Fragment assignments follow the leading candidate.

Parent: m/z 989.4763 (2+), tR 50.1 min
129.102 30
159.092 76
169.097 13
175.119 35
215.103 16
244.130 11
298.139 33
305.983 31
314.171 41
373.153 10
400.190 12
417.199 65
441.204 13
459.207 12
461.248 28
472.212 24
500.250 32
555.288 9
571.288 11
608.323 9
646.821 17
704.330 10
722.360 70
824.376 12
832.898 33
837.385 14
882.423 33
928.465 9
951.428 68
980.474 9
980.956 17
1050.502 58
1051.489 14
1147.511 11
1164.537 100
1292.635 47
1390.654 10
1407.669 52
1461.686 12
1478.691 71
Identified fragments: 159.09 = W immonium | 175.12 = y1 | 215.10 = b2 | 244.13 = int(DK) | 314.17 = b3 | 373.15 = int(WAD) | 461.25 = y4 | 500.25 = b4 | 571.29 = b5 | 608.32 = y5 | 646.82 = y11++ | 704.33 = y12++ | 722.36 = y6 | 824.38 = y14-NH3++ | 832.90 = y14++ | 837.39 = y7 | 882.42 = y15++ | 928.47 = b8 | 951.43 = y8 | 980.47 = parent-H2O++ | 980.96 = parent-NH3++ | 1050.50 = y9 | 1147.51 = y10-NH3 | 1164.54 = y10 | 1292.64 = y11 | 1390.65 = y12-NH3 | 1407.67 = y12 | 1461.69 = y13-NH3 | 1478.69 = y13
Likeliest peptide: VDVWADKNVNDNFSAQR - 99%
PTMs: none
Matched intensity: 78%
Bond coverage: 13 of 16
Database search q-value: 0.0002
Protein match: V-type ATP synthase alpha chain (atpA, Q184E7)
Order taken from the database: V1-D2, S14-Q16

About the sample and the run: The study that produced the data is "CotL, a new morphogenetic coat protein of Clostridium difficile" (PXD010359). Sample from Clostridioides difficile 630. The sample: strain: 630; material: spores; extract: total spore proteins, urea 8 M. The protease here was trypsin. MS instrument: Q Exactive HF | fragmentation: HCD.